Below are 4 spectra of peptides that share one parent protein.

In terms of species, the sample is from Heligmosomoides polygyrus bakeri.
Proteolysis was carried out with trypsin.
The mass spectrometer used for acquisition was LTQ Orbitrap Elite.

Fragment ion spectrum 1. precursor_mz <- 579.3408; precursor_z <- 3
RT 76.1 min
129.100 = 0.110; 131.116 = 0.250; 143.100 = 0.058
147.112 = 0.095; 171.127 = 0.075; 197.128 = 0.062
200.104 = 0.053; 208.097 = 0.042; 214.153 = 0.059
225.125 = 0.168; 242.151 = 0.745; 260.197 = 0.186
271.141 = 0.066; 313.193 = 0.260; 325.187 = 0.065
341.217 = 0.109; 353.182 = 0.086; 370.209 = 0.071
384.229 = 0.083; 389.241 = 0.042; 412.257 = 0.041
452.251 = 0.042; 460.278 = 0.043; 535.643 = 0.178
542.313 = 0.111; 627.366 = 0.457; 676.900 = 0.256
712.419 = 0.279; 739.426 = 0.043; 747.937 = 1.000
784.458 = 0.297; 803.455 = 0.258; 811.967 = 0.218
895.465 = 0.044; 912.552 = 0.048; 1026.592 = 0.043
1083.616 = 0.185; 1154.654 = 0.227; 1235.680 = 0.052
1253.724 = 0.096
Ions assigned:
147.112 → y1 +K
260.197 → y2 +L
389.241 → y3 +E
460.278 → y4 +A
784.458 → y7 +PNL
912.552 → y8 +K
1026.592 → y9 +N
1083.616 → y10 +G
542.313 → y10^2
1154.654 → y11 +A
1253.724 → y12 +V
627.366 → y12^2
676.900 → y13^2 +V
712.419 → y14^2 +A
747.937 → y15^2 +A
811.967 → y16^2 +Q
242.151 → b2 +IQ
384.229 → b4 +AA
739.426 → y15-NH3^2
803.455 → y16-NH3^2
225.125 → b2-NH3
214.153 → a2
200.104 → int(QA)
271.141 → int(QAA)
325.187 → int(PNL)
341.217 → int(AAVV)
370.209 → int(QAAV)
Suggested sequence: IQAAVVAGNKPNLAELK (0.99)

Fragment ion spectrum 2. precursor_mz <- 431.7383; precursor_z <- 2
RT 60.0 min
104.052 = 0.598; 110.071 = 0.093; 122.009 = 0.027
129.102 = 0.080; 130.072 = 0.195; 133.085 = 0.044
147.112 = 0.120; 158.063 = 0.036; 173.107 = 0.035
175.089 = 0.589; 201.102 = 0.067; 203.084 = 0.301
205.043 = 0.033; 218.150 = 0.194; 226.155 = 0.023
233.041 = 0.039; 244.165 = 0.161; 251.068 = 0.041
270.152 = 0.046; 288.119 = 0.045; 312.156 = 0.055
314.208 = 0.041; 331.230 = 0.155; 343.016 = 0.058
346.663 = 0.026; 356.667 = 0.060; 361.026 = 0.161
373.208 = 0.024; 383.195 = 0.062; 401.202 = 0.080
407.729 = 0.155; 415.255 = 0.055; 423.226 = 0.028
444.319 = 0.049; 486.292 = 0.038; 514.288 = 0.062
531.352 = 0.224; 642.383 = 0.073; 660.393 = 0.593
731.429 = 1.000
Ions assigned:
147.112 → y1 +K
218.150 → y2 +A
331.230 → y3 +L
444.319 → y4 +L
531.352 → y5 +S
660.393 → y6 +E
731.429 → y7 +A
203.084 → b2 +MA
129.102 → y1-H2O
314.208 → y3-NH3
642.383 → y6-H2O
175.089 → a2
423.226 → precursor-NH3^2
288.119 → int(AES)
401.202 → int(AESL)
104.052 → imm M
Suggested sequence: MAESLLAK (0.99)

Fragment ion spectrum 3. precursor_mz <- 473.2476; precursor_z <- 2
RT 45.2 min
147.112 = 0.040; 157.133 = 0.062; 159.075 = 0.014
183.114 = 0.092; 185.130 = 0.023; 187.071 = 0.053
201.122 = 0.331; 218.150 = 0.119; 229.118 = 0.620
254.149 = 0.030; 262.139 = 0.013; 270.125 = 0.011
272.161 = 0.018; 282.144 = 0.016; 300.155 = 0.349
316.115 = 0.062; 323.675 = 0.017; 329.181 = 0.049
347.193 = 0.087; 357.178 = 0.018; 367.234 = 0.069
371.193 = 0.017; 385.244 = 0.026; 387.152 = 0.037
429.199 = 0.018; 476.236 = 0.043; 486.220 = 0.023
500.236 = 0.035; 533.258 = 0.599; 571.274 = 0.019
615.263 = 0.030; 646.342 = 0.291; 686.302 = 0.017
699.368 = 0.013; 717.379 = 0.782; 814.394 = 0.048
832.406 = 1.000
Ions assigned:
147.112 → y1 +K
218.150 → y2 +A
347.193 → y3 +E
476.236 → y4 +E
533.258 → y5 +G
646.342 → y6 +L
323.675 → y6^2
717.379 → y7 +A
832.406 → y8 +D
229.118 → b2 +ID
300.155 → b3 +A
329.181 → y3-H2O
699.368 → y7-H2O
814.394 → y8-H2O
282.144 → b3-H2O
201.122 → a2
272.161 → a3
157.133 → int(AL-CO)
159.075 → int(DA-CO)
185.130 → int(AL)
187.071 → int(DA)
316.115 → int(GEE)
357.178 → int(DALG)
371.193 → int(ALGE)
387.152 → int(GEEA)
429.199 → int(LGEE)
Suggested sequence: IDALGEEAK (0.99)

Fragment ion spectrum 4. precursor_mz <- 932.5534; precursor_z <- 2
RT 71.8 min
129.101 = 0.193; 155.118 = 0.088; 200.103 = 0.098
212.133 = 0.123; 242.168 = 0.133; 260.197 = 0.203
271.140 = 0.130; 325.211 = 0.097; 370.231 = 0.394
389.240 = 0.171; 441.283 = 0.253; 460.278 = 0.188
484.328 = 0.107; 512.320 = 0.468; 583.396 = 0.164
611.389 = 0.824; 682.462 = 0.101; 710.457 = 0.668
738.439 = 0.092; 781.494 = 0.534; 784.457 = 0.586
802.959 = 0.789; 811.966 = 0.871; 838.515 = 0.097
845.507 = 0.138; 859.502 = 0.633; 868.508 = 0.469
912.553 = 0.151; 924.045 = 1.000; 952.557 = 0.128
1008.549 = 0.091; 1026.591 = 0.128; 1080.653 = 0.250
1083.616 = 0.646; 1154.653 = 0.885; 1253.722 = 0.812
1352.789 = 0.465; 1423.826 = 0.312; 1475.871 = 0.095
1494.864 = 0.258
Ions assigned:
260.197 → y2 +LK
389.240 → y3 +E
460.278 → y4 +A
784.457 → y7 +PNL
912.553 → y8 +K
1026.591 → y9 +N
1083.616 → y10 +G
1154.653 → y11 +A
1253.722 → y12 +V
1352.789 → y13 +V
1423.826 → y14 +A
1494.864 → y15 +A
811.966 → y16^2 +Q
868.508 → y17^2 +I
441.283 → b4
512.320 → b5 +A
611.389 → b6 +V
710.457 → b7 +V
781.494 → b8 +A
838.515 → b9 +G
952.557 → b10 +N
1080.653 → b11 +K
1475.871 → b15
738.439 → b15^2
802.959 → b16^2 +E
859.502 → b17^2 +L
129.101 → y1-H2O
484.328 → a5
583.396 → a6
682.462 → a7
924.045 → precursor-NH3^2
200.103 → int(QA)
271.140 → int(QAA)
Suggested sequence: KIQAAVVAGNKPNLAELK (0.99)

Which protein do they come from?
Fatty-acid and retinol-binding protein 1 (HPBE_LOCUS23575, A0A183GLK6).

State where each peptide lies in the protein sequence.
IDALGEEAK (95-103), KIQAAVVAGNKPNLAELK (115-132), IQAAVVAGNKPNLAELK (116-132), MAESLLAK (172-179).

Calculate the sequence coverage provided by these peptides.
That is 35 of 180 residues, so 19%.